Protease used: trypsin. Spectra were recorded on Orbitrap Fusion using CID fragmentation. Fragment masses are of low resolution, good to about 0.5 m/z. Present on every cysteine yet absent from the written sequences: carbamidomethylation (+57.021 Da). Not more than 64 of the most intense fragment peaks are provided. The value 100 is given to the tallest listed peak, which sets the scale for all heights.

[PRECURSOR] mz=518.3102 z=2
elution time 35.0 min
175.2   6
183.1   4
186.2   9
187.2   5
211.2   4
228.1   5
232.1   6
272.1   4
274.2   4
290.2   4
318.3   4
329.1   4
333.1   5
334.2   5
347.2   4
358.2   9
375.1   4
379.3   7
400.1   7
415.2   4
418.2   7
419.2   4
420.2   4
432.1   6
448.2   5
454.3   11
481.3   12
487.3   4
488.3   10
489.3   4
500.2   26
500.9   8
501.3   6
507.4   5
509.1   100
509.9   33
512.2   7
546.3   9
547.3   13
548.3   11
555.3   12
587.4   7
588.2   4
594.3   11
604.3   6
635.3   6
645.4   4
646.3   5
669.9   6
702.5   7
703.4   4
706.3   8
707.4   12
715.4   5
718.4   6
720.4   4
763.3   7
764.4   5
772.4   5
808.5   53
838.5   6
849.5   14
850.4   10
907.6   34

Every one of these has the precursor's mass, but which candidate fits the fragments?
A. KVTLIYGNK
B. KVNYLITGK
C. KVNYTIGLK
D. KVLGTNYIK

A, that is, KVTLIYGNK.

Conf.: confident, 99%
What each peak is:
mz,ion
211.2,b2-NH3
228.1,b2
318.3,y3
329.1,b3
454.3,y8(2+)
481.3,y4
509.1,precursor-H2O(2+)
555.3,b5
594.3,y5
707.4,y6
718.4,b6
808.5,y7
907.6,y8